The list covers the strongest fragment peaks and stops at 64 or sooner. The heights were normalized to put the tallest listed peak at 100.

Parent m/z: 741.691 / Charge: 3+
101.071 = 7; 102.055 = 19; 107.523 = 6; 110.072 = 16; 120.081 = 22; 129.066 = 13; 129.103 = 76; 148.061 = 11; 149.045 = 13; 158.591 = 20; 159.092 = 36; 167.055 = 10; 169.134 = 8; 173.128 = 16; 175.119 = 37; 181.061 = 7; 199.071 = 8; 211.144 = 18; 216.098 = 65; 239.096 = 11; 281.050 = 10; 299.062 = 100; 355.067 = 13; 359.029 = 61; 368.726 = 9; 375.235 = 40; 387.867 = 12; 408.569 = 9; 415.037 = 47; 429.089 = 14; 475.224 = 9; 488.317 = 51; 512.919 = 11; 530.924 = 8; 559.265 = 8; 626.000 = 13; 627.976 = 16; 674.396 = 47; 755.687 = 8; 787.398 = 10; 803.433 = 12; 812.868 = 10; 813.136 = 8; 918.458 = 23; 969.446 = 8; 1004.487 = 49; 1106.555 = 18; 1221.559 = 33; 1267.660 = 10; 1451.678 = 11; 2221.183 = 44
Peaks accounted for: Imm-E at 102.055, Imm-W at 159.092, y1+ at 175.119, b2-NH3+ at 199.071, b2+ at 216.098, y3+ at 375.235, y4+ at 488.317, b10++ at 559.265, y5+ at 674.396, y6+ at 803.433, y7+ at 918.458, y17++ at 1004.487, y9+ at 1106.555, y10+ at 1221.559, y12+ at 1451.678
First choice: TNADLEKMVDTSDEWIVTR
Confidence: very strong
Mods: none
Calculated monoisotopic mass: 2222.0525 Da
Bonds covered: 10 of 18
Protein: Beta-ketoacyl-[acyl-carrier-protein] synthase III (fabH, P0A6R2)
Taxon: Escherichia coli
Observed mass: 2222.051 Da
Stretches of unproven order: T1-N2, A3-K7, M8-V9, T11-S12, V17-T18

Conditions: The material is from Escherichia coli. Recorded for this sample: strain: chi1488 (minicell-producing); material: minicells (cell poles); extract: anti-GFP pull-down of MS2-GFP-bound RNA, on-bead tryptic digest. Digestion was done with trypsin. Spectra were acquired on Q Exactive Plus. Processing: isotope clusters collapsed and converted to charge 1; other peaks left as measured.